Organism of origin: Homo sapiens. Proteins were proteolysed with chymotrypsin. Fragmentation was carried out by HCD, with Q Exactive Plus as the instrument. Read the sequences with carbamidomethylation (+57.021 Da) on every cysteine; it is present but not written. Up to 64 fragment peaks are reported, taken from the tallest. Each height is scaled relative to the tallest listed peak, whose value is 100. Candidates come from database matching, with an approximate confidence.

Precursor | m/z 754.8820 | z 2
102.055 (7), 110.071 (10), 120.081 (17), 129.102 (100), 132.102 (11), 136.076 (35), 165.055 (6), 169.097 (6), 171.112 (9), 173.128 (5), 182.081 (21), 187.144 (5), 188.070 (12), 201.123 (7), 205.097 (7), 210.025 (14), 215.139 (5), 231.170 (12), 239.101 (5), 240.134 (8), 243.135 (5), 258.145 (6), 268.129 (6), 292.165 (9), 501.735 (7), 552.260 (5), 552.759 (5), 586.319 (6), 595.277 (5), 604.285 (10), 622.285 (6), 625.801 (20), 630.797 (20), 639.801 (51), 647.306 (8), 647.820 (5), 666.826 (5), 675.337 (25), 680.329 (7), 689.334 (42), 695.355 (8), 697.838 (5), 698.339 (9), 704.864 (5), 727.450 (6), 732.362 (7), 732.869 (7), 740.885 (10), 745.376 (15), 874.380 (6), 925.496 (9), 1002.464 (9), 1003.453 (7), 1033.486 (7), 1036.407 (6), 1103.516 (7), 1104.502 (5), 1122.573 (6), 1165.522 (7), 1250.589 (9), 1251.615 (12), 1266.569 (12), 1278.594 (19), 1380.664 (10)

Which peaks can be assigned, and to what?
639.801 is b11(2+), 689.334 is b12(2+), 630.797 is b11-H2O(2+), 1278.594 is b11, 120.081 is F immonium, 231.170 is y2, 1251.615 is y11, 132.102 is y1, 1380.664 is y12, 604.285 is b10(2+), 240.134 is b2-H2O, 1033.486 is b8, 680.329 is b12-H2O(2+), 102.055 is E immonium, 258.145 is b2, 1122.573 is y10, 595.277 is b10-H2O(2+)

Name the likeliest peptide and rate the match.
* KEEFDRLDSSAVL | 99%

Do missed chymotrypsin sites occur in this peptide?
The count is 2, after F4 and L7.

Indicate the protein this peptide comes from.
Leucine-rich PPR motif-containing protein, mitochondrial (LRPPRC, P42704), residues 734 to 746.